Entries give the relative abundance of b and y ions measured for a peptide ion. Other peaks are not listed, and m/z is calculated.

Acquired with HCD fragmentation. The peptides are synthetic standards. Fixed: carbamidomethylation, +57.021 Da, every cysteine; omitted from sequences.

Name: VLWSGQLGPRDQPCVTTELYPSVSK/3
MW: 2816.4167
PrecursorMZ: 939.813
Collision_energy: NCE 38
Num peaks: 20
147.113 10 y1
213.160 19 b2
234.145 40 y2
333.213 18 y3
399.239 5 b3
420.245 12 y4
486.271 6 b4
517.298 100 y5
671.351 3 b6
680.361 21 y6
793.445 7 y7
922.488 4 y8
940.465 6 y16++
1017.502 3 y18++
1023.536 5 y9
1124.583 6 y10
1166.584 2 y21++
1209.637 4 b11
1337.696 4 b12
1480.735 2 y13

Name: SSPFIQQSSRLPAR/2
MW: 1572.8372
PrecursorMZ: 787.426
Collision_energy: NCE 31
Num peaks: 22
175.071 7 b2
175.119 100 y1
246.156 4 y2
272.124 11 b3
343.209 61 y3
419.193 47 b4
456.293 29 y4
457.762 5 y8++
521.791 5 y9++
532.277 17 b5
578.333 12 y10++
660.335 6 b6
699.426 6 y6
700.394 90 y12++
743.910 11 y13++
875.426 5 b8
914.517 7 y8
1042.575 17 y9
1118.559 25 b10
1155.659 6 y10
1231.643 19 b11
1399.733 34 b13

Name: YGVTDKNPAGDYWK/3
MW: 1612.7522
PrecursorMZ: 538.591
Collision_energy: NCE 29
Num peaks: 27
147.113 19 y1
221.092 53 b2
320.160 9 b3
333.192 22 y2
389.690 3 b7++
418.701 47 y7++
421.208 3 b4
438.217 5 b8++
473.735 2 b9++
496.255 28 y3
536.235 6 b5
539.769 14 y9++
597.283 15 y10++
611.282 8 y4
647.807 55 y11++
664.330 11 b6
668.304 100 y5
697.341 26 y12++
725.852 94 y13++
739.341 28 y6
778.373 42 b7
836.394 93 y7
950.437 26 y8
1078.532 3 y9
1118.511 2 b11
1193.559 3 y10
1294.606 1 y11

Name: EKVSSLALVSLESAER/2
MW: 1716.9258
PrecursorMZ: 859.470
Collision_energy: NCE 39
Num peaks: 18
175.119 100 y1
258.145 41 b2
304.162 7 y2
357.213 39 b3
375.199 6 y3
462.231 52 y4
591.273 11 y5
704.357 18 y6
715.398 6 b7
791.389 47 y7
890.458 61 y8
1003.542 53 y9
1074.579 71 y10
1187.663 24 y11
1274.695 36 y12
1343.742 8 b13
1361.727 80 y13
1460.796 34 y14

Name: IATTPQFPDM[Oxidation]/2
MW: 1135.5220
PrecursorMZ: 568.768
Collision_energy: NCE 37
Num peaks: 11
166.053 100 y1
185.128 14 b2
281.080 25 y2
286.176 3 b3
378.133 62 y3
387.224 2 b4
484.277 2 b5
525.201 18 y4
750.313 4 y6
759.404 1 b7
856.456 2 b8

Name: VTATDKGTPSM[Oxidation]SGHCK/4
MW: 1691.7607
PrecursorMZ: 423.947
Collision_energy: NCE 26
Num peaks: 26
147.113 2 y1
201.123 24 b2
251.116 1 y4++
294.632 4 y5++
307.143 10 y2
340.813 1 y9+++
368.149 6 y6++
402.518 2 y11+++
411.665 2 y7++
440.861 4 y12+++
444.202 7 y3
460.192 34 y8++
474.543 20 y13+++
498.222 96 y14+++
501.224 7 y4
510.716 2 y9++
531.905 100 y15+++
539.226 6 y10++
588.256 19 y5
603.274 5 y11++
660.787 11 y12++
711.311 49 y13++
735.291 6 y6
746.830 5 y14++
822.323 3 y7
919.376 6 y8

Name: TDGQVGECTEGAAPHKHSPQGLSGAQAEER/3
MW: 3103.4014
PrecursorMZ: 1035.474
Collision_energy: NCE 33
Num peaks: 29
175.119 12 y1
217.082 27 b2
274.103 12 b3
304.162 18 y2
402.162 42 b4
501.230 20 b5
621.807 11 y12++
687.294 6 b7
733.853 8 y14++
797.900 19 y15++
847.390 16 y8
866.430 10 y16++
914.956 70 y17++
931.908 9 b18++
950.475 19 y18++
985.993 8 y19++
1014.504 34 y20++
1017.496 17 y10
1079.025 12 y21++
1129.516 19 b22++
1129.549 19 y22++
1201.543 8 b24++
1209.564 43 y23++
1242.607 64 y12
1274.086 11 y24++
1302.596 100 y25++
1329.639 32 y13
1352.131 24 y26++
1466.698 21 y14

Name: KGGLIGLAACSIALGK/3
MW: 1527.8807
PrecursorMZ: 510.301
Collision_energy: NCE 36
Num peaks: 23
147.113 12 y1
186.124 10 b2
204.134 54 y2
243.145 3 b3
317.218 44 y3
320.213 4 b7++
355.732 1 b8++
356.229 18 b4
374.705 11 y7++
388.255 60 y4
410.223 1 y8++
469.313 17 b5
501.340 22 y5
526.335 100 b6
588.372 61 y6
639.419 83 b7
710.456 58 b8
748.402 44 y7
781.493 17 b9
819.439 35 y8
890.476 13 y9
941.524 3 b10
1028.556 4 b11

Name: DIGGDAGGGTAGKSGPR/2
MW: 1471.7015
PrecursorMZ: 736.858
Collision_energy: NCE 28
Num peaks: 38
175.119 1 y1
229.118 17 b2
272.172 2 y2
286.140 5 b3
329.193 7 y3
343.161 6 b4
387.217 1 y8++
415.728 1 y9++
416.225 13 y4
444.238 3 y10++
458.188 10 b5
472.749 10 y11++
508.268 35 y12++
529.225 9 b6
544.320 3 y5
565.781 9 y13++
586.247 4 b7
594.292 18 y14++
601.342 11 y6
622.803 100 y15++
643.268 2 b8
672.379 9 y7
679.345 30 y16++
700.290 2 b9
773.426 6 y8
801.337 1 b10
830.448 9 y9
872.374 1 b11
887.469 14 y10
929.396 1 b12
944.491 36 y11
1015.528 15 y12
1057.491 1 b13
1130.555 5 y13
1144.523 1 b14
1187.576 3 y14
1201.544 1 b15
1244.598 12 y15

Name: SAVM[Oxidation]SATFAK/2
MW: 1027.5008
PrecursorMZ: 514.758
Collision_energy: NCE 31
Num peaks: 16
147.113 21 y1
159.076 58 b2
218.150 12 y2
258.145 38 b3
365.218 11 y3
386.189 18 y7++
405.180 13 b4
435.723 85 y8++
466.266 15 y4
471.242 8 y9++
492.212 1 b5
537.303 16 y5
624.335 97 y6
771.371 100 y7
870.439 34 y8
941.476 2 y9

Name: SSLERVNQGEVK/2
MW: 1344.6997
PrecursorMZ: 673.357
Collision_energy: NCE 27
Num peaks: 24
147.113 38 y1
175.071 1 b2
246.181 65 y2
375.224 2 y3
417.198 4 b4
432.245 10 y4
465.262 7 y8++
486.249 4 b9++
529.783 1 y9++
550.770 28 b10++
560.304 5 y5
573.299 7 b5
586.325 8 y10++
600.304 6 b11++
629.841 2 y11++
674.347 38 y6
773.415 7 y7
786.410 11 b7
914.469 13 b8
929.516 1 y8
971.490 8 b9
1058.559 2 y9
1100.533 100 b10
1199.601 45 b11

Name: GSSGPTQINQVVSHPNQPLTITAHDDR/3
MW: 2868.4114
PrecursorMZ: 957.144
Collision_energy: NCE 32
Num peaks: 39
145.061 11 b2
175.119 38 y1
290.146 54 y2
307.138 5 y5++
405.173 8 y3
464.728 3 y8++
487.215 7 b6
542.232 16 y4
569.796 10 y10++
613.269 16 y5
615.273 13 b7
714.317 46 y6
728.357 12 b8
739.373 45 y13++
807.903 17 y14++
827.401 25 y7
842.400 3 b9
851.419 23 y15++
900.953 32 y16++
928.448 34 y8
950.487 31 y17++
970.459 4 b10
1014.516 19 y18++
1041.532 10 y9
1071.538 100 y19++
1128.080 85 y20++
1129.082 42 b22++
1138.585 87 y10
1192.109 24 y21++
1242.633 15 y22++
1266.644 13 y11
1291.160 16 y23++
1319.670 6 y24++
1380.687 8 y12
1392.687 4 b14
1477.739 78 y13
1614.798 8 y14
1701.830 12 y15
1800.899 5 y16